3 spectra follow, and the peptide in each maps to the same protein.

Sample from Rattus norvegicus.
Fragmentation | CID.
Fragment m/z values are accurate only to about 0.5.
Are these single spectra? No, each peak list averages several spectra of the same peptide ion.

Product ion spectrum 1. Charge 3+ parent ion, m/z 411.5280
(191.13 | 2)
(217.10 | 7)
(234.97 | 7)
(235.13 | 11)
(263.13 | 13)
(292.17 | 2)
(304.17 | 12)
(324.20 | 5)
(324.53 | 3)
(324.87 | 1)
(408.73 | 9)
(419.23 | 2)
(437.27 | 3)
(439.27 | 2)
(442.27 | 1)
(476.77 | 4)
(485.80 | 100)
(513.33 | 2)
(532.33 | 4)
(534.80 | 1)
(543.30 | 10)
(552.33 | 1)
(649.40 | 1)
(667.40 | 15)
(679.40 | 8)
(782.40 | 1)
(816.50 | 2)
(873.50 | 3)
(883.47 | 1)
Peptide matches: {"FDPGHFLDER": "99%"}
Annotated peaks: 485.80 [y8++], 263.13 [b2], 304.17 [y2], 235.13 [a2], 543.30 [y9++], 408.73 [y6++], 679.40 [y5], 324.20 [y8+++], 476.77 [y8-H2O++], 532.33 [y4], 873.50 [y7], 437.27 [y7++], 419.23 [y3], 816.50 [y6]

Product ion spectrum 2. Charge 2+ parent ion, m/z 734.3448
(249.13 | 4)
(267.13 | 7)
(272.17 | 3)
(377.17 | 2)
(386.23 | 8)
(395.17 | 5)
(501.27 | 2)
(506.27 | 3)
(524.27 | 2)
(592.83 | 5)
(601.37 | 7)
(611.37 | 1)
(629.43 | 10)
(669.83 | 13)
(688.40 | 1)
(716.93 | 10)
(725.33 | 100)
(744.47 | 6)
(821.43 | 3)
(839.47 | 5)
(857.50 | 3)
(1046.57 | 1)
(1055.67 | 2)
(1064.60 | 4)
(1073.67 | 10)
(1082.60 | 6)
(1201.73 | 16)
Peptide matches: {"EHQESLDKDNPR": "99%"}
Annotated peaks: 725.33 [p-H2O++], 1201.73 [y10], 669.83 [y11++], 1073.67 [y9], 629.43 [y5], 386.23 [y3], 267.13 [b2], 601.37 [y10++], 744.47 [y6], 1082.60 [b9], 395.17 [b3], 1064.60 [b9-H2O], 249.13 [b2-H2O], 506.27 [b4-H2O], 857.50 [y7], 821.43 [b7-H2O], 272.17 [y2], 501.27 [y4], 524.27 [b4], 377.17 [b3-H2O], 1055.67 [y9-H2O]

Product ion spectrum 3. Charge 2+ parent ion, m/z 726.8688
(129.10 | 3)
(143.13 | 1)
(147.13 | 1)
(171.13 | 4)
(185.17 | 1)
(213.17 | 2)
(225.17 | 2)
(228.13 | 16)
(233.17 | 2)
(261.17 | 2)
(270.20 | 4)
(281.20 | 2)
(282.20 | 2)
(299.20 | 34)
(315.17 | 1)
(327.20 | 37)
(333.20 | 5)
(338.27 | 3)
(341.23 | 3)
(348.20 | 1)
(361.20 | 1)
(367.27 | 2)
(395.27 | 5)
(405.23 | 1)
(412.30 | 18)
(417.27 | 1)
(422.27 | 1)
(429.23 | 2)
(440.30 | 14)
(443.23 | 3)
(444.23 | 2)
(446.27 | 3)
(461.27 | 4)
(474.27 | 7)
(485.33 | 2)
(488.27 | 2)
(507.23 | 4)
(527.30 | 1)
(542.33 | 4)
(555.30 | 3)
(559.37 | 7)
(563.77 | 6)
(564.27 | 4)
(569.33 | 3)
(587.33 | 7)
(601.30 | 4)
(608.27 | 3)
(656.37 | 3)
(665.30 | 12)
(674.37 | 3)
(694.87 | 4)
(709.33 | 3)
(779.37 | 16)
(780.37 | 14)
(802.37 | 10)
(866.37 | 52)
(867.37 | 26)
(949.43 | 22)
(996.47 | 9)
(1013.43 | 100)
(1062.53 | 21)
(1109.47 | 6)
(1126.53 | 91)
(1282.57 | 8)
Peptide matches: {"GLGVIFSNGM(+15.99)QWK": "99%"}
Annotated peaks: 1013.43 [y8], 1126.53 [y9], 866.37 [y7], 327.20 [b4], 299.20 [a4], 867.37 [y7 13C], 412.30 [a5], 779.37 [y6], 228.13 [b3], 440.30 [b5], 665.30 [y5], 996.47 [y8-NH3], 1282.57 [y11], 559.37 [a6], 587.33 [b6], 563.77 [y9++], 1109.47 [y9-NH3], 333.20 [y2], 461.27 [y3], 507.23 [y8++], 171.13 [b2], 129.10 [y1-H2O], 569.33 [b6-H2O], 608.27 [y4], 443.23 [y3-H2O], 656.37 [b7-H2O], 674.37 [b7], 147.13 [y1], 422.27 [b5-H2O], 143.13 [a2], 315.17 [y2-H2O]

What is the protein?
Cytochrome P450 2C11 (Cyp2c11, P08683).

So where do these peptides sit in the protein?
GLGVIFSNGMQWK (109-121), EHQESLDKDNPR (250-261), FDPGHFLDER (407-416).

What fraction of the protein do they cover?
Sequence coverage: 35/500 residues, 7%.